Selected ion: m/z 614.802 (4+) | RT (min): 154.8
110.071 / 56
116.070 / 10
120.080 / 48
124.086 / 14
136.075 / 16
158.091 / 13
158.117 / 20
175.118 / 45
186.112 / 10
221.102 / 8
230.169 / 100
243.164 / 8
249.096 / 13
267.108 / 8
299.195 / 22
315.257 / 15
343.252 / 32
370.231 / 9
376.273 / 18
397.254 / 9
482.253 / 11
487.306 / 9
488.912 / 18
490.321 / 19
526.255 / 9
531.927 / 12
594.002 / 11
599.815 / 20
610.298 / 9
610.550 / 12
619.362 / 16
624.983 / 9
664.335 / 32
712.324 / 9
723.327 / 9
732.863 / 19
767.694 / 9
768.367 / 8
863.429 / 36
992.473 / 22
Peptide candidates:
  [TMT6plex]-LFEEDEHEK[TMT6plex]EQFC[Methylthio]IR | very strong
Modified residues: a TMT 6/10/11-plex tag on the N-terminus, a TMT 6/10/11-plex tag on K9 and methylthio (MMTS) blocking on C13; Chemical formula: C102[13C]8H168N24[15N]2O33S2; Calculated mass: 2455.1918 Da; Matched intensity: 74%; Backbone bonds with an ion: 10 of 14; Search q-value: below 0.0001
Peak annotations:
mz,ion
110.071,H immonium
120.080,F immonium
158.091,y1-NH3
175.118,y1
230.169,intact tag
249.096,int(EH-H2O)
267.108,int(EH)
315.257,a1
343.252,b1
487.306,int(EK[TMT6plex])
488.912,y9 3+
490.321,b2
531.927,y10 3+
599.815,y7 2+
610.298,parent-H2O 4+
610.550,parent-NH3 4+
619.362,b3
624.983,b11 3+
664.335,y8 2+
712.324,y5
732.863,y9 2+
863.429,b5
992.473,b6

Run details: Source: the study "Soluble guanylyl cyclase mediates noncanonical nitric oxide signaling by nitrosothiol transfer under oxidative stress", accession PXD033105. The study covers Mus musculus and Rattus norvegicus. Proteins were cut into peptides with trypsin. Recorded on Q Exactive HF.